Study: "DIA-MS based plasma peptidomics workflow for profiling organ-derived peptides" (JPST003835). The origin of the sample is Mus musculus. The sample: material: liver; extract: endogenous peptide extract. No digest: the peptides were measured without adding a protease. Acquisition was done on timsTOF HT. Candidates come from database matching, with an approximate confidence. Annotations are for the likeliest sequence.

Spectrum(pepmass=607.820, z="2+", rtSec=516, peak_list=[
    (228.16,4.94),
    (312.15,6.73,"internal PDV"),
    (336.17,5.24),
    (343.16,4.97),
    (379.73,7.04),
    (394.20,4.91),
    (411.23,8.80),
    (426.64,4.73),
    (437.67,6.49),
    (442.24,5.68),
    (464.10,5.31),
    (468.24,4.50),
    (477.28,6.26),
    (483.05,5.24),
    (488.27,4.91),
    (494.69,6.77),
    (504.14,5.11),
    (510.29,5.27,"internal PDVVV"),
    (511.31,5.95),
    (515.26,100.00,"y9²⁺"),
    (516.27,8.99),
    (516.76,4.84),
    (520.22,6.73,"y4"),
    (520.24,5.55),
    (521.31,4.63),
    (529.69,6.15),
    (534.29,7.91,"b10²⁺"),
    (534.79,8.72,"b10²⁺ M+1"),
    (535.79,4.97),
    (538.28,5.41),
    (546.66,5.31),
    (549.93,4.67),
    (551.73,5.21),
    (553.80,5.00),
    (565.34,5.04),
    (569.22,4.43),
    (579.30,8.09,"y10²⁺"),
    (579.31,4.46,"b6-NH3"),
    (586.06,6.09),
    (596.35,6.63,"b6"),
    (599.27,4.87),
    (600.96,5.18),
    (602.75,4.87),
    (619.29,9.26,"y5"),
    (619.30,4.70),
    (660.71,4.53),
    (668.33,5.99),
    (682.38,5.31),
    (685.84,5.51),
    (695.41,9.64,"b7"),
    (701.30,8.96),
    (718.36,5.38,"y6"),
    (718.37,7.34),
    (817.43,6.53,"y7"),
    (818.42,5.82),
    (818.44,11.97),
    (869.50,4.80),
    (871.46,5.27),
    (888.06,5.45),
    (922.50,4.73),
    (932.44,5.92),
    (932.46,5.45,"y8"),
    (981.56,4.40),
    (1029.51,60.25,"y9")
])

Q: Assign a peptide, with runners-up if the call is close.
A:
1. GKPDVVVKEDE, almost certain

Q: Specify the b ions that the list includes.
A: b6, b7 and b10.

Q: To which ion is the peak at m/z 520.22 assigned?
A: m/z 520.22 is y4: the last 4 residues (KEDE), charge 1+.

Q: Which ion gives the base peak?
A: The ion y9²⁺ accounts for m/z 515.26: the last 9 residues (PDVVVKEDE), charge 2+.